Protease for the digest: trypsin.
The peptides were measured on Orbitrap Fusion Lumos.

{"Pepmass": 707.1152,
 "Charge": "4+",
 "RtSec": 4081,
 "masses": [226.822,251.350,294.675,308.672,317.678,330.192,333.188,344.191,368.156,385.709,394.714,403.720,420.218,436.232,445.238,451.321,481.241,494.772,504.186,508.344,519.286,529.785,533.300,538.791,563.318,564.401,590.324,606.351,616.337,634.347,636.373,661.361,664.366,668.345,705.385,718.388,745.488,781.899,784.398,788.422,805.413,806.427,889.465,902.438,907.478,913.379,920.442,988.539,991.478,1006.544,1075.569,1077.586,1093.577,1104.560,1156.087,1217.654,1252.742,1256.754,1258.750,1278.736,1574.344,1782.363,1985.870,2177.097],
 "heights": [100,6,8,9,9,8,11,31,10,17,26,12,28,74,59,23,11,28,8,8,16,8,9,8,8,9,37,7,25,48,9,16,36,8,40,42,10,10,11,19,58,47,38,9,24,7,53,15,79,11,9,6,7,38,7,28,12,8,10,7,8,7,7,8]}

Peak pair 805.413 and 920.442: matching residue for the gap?
The distance between the peaks is 115.029, which fits the residue mass of aspartate (D), 115.027.

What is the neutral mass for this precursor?
Applying (m/z − 1.00728) × 4 yields 2824.432 Da.

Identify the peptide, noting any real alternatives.
(tmtpro)-NGGTATTVSMGNGGVLLADSGAAVSGTR, 0.99

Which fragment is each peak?
ion	m/z
y3	333.188
y4	420.218
y5	519.286
y6	590.324
y7	661.361
y8	718.388
y9	805.413
y10	920.442
y11	991.478
y12	1104.560
y13	1217.654
b3	533.300
b4	634.347
b5	705.385
b6	806.427
b7	907.478
b8	1006.544
b9	1093.577
y10-H2O	902.438
b4-H2O	616.337
b6-H2O	788.422
b7-H2O	889.465
b8-H2O	988.539
b9-H2O	1075.569
a4	606.351

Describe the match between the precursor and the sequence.
The calculated m/z equals 707.1150; accordingly, the error equals +0.3 ppm.

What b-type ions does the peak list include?
b3, b4, b5, b6, b7, b8 and b9.

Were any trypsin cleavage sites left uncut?
There are none.